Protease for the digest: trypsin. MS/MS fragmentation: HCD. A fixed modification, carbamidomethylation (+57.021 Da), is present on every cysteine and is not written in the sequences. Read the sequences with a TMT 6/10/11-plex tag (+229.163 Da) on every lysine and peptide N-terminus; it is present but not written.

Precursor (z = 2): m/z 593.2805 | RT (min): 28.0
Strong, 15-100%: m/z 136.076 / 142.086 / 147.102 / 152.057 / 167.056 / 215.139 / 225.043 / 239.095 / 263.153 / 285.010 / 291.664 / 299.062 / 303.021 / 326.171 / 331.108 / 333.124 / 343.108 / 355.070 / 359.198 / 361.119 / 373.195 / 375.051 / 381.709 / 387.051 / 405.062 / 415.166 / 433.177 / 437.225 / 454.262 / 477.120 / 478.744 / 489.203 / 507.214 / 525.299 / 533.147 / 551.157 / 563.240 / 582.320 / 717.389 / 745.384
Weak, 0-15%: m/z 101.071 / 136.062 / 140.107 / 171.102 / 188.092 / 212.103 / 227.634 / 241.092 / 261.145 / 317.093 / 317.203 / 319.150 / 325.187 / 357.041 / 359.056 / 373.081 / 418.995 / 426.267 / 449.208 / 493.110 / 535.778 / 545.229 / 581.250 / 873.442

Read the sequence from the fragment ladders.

The precursor m/z of 593.2805 at charge 2+ translates to a neutral mass of 1184.546 Da.

b series | from N-terminus | start H+ (1.007):
b1 317.203: +316.196 = S with the terminal +229.16
b2 454.262: +137.059 = H
b3 525.299: +71.037 = A
b4 582.320: +57.021 = G
b5 745.384: +163.064 = Y
b6 873.442: +128.058 = Q
Gap between the last b ion and the whole peptide (MH+, less water): 294.10 = a mass that would fit F + M(+15.99), or M + Y

Reading, N- to C-terminus: SHAGYQ[gap 294.10] (unresolved stretches are given as masses).

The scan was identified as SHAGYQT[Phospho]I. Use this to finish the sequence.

T[Phospho]I accounts for the 294.10 gap (calc. 294.098).
The whole peptide comes to 1184.543 Da, against 1184.546 measured.

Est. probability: 99%
Annotated peaks:
101.07: imm. Q
136.08: imm. Y
215.14: y2-H3PO4
291.66: b4 2+
317.20: b1
373.20: b5 2+
426.27: a2
437.23: b6 2+
454.26: b2
478.74: b7-H3PO4 2+
525.30: b3
582.32: b4
717.39: a5
745.38: b5
873.44: b6